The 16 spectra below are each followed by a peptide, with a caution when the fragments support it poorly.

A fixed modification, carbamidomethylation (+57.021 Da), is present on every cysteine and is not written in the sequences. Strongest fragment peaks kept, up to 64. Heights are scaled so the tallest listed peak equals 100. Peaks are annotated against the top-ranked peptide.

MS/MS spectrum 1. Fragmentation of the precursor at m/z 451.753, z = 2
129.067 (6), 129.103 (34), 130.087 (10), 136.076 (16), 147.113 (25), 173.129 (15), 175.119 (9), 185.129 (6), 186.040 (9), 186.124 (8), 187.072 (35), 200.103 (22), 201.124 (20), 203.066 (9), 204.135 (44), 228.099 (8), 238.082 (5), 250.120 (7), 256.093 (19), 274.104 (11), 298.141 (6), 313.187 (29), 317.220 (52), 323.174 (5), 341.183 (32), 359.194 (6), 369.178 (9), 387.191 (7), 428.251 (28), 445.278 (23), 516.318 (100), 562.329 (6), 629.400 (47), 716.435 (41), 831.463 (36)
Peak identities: -
Ranked matches: unassigned

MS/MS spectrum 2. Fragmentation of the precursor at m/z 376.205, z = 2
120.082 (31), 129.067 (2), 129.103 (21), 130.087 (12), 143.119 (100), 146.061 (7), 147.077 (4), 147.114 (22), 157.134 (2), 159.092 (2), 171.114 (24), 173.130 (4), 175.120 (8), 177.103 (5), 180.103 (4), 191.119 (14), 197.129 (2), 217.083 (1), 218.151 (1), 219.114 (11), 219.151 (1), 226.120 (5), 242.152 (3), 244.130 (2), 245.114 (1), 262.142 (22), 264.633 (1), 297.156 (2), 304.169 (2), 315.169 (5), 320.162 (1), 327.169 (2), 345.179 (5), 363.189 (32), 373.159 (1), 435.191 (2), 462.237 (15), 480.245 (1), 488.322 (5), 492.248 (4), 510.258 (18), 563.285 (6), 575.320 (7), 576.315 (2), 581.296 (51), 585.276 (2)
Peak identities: 143.119 [a2], 581.296 [y5], 363.189 [y3], 120.082 [immonium F], 171.114 [b2], 147.114 [y1], 262.142 [y2], 129.103 [y1-H2O], 510.258 [y4], 191.119 [int AF-CO], 130.087 [y1-NH3], 219.114 [int AF], 563.285 [y5-H2O], 345.179 [y3-H2O], 492.248 [y4-H2O], 242.152 [b3], 435.191 [int AFTD], 244.130 [y2-H2O], 320.162 [int AFT], 245.114 [y2-NH3], 217.083 [int TD]
Ranked matches:
- GLAFTDK	fairly high, 85%
Explained intensity: 81%
Order not shown by the fragments: G1-L2

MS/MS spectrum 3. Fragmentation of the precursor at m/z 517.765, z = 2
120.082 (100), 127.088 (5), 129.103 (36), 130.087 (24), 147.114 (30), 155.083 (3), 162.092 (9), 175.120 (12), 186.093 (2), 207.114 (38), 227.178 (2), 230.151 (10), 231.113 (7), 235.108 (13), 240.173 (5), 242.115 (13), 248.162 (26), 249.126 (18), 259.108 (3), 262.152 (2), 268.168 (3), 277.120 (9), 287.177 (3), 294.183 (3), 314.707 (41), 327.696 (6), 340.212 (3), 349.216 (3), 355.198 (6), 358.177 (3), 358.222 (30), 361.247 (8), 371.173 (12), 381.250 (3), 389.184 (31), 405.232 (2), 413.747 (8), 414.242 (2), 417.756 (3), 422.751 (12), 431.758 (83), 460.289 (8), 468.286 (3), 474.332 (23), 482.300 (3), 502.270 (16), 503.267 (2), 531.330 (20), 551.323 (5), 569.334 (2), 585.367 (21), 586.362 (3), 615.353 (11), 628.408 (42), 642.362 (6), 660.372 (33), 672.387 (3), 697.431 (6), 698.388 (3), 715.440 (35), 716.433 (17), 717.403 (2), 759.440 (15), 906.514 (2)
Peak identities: -
Ranked matches: unidentified

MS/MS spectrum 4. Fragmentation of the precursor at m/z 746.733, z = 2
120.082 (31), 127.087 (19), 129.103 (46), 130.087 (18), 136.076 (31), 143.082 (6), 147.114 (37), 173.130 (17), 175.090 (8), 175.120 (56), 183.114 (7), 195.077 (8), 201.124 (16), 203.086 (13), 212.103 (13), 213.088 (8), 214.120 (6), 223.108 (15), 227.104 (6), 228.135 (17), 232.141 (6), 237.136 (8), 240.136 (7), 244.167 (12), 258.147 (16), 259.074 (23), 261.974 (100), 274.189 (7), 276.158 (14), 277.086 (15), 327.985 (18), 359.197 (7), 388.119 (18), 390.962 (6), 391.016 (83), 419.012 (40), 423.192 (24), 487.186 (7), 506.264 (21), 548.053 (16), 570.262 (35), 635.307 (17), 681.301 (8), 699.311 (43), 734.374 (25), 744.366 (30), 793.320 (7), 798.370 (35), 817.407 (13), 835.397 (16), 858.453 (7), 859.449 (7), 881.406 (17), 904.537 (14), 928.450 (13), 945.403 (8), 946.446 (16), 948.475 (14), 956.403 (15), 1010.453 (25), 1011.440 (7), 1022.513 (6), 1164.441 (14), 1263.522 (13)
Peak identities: -
Ranked matches: unknown

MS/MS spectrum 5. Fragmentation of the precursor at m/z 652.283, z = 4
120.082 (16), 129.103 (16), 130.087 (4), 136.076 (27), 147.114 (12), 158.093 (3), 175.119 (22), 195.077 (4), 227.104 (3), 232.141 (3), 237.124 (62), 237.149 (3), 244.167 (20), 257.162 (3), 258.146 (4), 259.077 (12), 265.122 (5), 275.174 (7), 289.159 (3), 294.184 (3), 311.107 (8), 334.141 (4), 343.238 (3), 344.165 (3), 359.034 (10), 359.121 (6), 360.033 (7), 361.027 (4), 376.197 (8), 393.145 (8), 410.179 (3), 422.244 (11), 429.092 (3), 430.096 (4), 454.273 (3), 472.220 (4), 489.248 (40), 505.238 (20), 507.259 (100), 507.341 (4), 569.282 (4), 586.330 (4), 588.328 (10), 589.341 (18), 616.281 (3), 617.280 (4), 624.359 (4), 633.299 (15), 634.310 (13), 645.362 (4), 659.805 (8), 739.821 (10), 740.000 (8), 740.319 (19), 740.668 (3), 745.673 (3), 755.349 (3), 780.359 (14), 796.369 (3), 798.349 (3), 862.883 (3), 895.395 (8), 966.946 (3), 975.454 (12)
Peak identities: -
Ranked matches: unidentified

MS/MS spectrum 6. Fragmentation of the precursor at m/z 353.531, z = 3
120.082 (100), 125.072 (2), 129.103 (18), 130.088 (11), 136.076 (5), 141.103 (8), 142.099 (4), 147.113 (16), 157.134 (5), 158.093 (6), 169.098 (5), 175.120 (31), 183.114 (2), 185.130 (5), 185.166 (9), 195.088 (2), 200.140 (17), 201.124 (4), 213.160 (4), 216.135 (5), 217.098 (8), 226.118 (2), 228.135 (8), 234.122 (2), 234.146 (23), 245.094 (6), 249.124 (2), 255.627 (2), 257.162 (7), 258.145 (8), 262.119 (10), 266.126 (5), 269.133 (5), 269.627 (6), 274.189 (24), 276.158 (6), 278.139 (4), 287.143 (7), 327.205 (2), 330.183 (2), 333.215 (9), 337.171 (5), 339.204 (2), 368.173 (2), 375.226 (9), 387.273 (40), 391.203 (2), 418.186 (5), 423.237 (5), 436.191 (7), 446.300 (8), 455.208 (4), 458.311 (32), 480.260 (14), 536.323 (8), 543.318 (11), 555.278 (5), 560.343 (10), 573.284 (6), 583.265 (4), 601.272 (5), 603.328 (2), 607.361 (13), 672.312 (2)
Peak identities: 120.082 [immonium F], 387.273 [y3], 458.311 [y4], 175.120 [y1], 274.189 [y2], 185.166 [int LV-CO], 436.191 [b5-H2O], 257.162 [y2-NH3], 158.093 [y1-NH3], 573.284 [a6], 266.126 [b3], 157.134 [int AL-CO], 185.130 [int AL], 601.272 [b6], 213.160 [int LV], 583.265 [b6-H2O], 195.088 [int GH], 672.312 [b7], 249.124 [int TF]
Ranked matches:
- AGHSTFALVR	medium, 80%

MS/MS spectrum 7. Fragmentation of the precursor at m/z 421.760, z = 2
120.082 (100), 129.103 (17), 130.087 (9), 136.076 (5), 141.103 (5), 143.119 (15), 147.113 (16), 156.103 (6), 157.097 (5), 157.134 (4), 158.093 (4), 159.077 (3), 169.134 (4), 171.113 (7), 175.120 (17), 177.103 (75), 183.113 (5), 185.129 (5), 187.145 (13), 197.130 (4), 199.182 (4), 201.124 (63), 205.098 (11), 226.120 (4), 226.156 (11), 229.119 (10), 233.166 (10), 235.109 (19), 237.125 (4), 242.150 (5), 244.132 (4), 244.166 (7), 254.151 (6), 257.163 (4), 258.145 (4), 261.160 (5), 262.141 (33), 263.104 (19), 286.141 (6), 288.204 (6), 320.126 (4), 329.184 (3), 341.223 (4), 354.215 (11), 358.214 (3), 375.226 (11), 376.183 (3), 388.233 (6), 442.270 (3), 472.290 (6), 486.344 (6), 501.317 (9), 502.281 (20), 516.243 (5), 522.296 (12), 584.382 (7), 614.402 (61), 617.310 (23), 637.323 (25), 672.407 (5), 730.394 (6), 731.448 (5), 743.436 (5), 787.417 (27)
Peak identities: 201.124 [a2], 614.402 [y6], 175.120 [y1], 229.119 [b2], 486.344 [y4], 286.141 [b3], 242.150 [int IGA], 341.223 [int GALV], 258.145 [a3], 257.163 [y2-NH3], 158.093 [y1-NH3]
Ranked matches:
- DIGALVVR	very low, 30%

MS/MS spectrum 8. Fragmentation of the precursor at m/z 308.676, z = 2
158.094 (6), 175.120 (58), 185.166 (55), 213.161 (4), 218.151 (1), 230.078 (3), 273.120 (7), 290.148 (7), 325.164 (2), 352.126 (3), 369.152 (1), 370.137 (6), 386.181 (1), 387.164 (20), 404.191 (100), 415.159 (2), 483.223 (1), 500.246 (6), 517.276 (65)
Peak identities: 517.276 [y6], 500.246 [y6-NH3], 218.151 [y2]
Ranked matches:
- VNGAGAK	low, 40%

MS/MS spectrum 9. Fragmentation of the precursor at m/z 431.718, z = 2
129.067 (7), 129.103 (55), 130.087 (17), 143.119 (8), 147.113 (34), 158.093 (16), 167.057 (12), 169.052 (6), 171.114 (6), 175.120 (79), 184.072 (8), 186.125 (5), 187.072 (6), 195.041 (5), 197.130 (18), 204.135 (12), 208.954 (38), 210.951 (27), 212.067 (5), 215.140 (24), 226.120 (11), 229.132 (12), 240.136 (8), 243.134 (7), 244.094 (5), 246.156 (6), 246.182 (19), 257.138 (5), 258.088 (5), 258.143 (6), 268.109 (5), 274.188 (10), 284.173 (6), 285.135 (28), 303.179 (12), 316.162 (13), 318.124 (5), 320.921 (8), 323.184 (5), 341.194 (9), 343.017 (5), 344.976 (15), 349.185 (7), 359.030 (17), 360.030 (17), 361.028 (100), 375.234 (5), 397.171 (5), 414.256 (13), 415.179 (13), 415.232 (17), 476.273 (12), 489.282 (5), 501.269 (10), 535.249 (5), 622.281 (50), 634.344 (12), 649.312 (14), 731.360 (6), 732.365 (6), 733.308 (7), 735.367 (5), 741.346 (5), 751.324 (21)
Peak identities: 129.103 [y1-H2O], 147.113 [y1], 246.182 [y2], 130.087 [y1-NH3], 634.344 [y6], 476.273 [y4], 731.360 [y7-NH3], 268.109 [b3-H2O], 212.067 [b2-NH3]
Ranked matches:
- NNGTTEVK	medium, 80%

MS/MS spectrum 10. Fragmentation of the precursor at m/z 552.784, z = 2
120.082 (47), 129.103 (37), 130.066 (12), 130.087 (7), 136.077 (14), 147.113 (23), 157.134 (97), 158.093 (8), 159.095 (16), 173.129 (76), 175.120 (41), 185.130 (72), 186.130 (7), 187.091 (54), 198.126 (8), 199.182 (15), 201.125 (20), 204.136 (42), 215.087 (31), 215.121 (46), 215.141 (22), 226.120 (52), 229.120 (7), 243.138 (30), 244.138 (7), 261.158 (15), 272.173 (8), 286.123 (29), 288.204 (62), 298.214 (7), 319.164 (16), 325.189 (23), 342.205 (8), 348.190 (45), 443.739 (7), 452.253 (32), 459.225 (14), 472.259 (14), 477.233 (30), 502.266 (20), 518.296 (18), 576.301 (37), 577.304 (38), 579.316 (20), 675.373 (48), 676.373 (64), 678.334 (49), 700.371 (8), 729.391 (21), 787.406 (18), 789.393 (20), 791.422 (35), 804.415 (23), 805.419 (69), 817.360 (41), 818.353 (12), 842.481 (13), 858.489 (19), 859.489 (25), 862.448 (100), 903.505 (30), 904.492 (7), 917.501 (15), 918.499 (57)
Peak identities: 805.419 [y7], 288.204 [y2], 918.499 [y8], 175.120 [y1], 817.360 [b8], 787.406 [y7-H2O], 518.296 [y4], 700.371 [y6-H2O], 158.093 [y1-NH3]
Ranked matches:
- EGLSAEETLR	low, 60%
- ADLFLEPGDK	very low, 5%
More than one peptide fits the precursor and some of the fragments.

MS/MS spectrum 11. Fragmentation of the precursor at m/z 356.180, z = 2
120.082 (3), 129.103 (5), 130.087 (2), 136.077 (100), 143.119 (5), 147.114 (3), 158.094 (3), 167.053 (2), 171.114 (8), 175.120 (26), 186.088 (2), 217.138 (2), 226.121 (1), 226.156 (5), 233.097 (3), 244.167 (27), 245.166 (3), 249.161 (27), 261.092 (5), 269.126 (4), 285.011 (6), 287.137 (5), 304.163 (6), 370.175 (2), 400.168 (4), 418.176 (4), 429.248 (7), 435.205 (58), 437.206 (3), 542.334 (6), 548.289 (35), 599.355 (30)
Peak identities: -
Ranked matches: not identified

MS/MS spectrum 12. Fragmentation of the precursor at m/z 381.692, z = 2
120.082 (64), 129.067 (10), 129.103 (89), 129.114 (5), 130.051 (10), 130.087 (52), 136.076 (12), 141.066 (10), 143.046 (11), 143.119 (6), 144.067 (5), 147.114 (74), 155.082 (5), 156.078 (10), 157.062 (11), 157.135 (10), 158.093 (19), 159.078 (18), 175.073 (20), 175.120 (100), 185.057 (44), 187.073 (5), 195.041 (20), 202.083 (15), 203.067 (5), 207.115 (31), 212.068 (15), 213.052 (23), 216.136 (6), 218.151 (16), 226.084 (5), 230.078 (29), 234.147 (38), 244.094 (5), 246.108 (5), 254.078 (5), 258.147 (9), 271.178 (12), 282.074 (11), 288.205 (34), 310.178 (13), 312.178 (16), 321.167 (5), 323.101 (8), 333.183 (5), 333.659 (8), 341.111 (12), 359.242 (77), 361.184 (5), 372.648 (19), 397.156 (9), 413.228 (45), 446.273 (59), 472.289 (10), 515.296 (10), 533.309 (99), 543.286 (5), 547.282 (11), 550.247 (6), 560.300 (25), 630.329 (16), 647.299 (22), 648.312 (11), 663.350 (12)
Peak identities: 175.120 [y1], 533.309 [y5], 359.242 [y3], 446.273 [y4], 288.205 [y2], 230.078 [b2], 213.052 [b2-NH3], 158.093 [y1-NH3], 630.329 [y6-NH3], 212.068 [b2-H2O], 202.083 [a2], 271.178 [y2-NH3], 515.296 [y5-H2O], 129.114 [immonium R], 246.108 [int SSA]
Ranked matches:
- DNSSAIR	fairly high, 90%
Explained intensity: 37%
Order not shown by the fragments: D1-N2

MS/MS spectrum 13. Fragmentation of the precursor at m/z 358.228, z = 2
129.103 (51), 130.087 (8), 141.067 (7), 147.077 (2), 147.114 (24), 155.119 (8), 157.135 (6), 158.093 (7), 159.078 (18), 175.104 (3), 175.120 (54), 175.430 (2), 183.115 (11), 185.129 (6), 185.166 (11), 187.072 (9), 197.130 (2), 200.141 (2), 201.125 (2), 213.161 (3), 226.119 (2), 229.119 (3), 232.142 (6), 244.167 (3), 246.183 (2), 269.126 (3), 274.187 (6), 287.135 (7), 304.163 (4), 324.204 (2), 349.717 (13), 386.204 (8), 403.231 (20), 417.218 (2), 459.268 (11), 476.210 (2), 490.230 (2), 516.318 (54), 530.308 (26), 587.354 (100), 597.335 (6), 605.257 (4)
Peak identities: -
Ranked matches: unassigned

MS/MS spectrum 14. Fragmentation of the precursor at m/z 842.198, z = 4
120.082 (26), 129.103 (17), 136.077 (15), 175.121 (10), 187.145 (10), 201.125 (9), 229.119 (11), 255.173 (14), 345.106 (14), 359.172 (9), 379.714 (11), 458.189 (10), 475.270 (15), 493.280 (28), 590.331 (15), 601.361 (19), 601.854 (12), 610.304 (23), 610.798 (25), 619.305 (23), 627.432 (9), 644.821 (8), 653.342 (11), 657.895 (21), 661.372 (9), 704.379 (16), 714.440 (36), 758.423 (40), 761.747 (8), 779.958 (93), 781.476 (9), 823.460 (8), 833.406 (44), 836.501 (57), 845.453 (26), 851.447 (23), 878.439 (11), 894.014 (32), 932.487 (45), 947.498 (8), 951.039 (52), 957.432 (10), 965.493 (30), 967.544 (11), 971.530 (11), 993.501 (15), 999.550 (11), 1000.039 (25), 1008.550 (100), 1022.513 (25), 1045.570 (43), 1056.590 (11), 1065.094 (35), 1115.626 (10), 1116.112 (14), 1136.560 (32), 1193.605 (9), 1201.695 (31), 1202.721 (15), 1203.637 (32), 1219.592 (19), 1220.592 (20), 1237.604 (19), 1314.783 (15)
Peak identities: -
Ranked matches: no reliable match

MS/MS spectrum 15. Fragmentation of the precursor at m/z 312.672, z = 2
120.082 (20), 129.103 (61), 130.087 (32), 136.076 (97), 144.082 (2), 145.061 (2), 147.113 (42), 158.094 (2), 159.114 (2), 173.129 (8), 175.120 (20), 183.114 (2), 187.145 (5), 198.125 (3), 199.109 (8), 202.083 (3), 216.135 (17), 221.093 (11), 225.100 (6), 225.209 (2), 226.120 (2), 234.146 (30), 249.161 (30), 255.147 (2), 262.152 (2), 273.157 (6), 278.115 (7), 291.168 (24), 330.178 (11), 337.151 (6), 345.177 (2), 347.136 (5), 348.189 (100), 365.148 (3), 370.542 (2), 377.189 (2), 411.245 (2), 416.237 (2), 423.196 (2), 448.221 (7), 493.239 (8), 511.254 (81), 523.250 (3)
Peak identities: -
Ranked matches: no reliable match

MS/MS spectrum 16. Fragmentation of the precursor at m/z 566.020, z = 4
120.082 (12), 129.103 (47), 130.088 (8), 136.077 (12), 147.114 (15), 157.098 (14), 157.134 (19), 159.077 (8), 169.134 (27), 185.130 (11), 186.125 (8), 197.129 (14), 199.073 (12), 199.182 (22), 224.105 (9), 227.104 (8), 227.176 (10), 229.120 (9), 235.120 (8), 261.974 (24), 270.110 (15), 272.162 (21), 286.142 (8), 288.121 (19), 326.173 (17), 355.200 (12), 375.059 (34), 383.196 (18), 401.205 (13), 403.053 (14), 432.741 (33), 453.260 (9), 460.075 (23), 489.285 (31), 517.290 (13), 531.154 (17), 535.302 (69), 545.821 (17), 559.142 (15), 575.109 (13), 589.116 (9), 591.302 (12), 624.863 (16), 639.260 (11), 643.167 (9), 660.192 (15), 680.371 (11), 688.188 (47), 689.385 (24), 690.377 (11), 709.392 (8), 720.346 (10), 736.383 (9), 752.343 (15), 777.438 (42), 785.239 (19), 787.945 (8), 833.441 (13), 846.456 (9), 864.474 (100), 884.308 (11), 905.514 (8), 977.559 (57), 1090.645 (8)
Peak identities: -
Ranked matches: no confident match

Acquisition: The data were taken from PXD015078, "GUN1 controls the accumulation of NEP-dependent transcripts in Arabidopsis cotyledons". Species: Arabidopsis thaliana. Protease: trypsin. Instrument used: Q Exactive.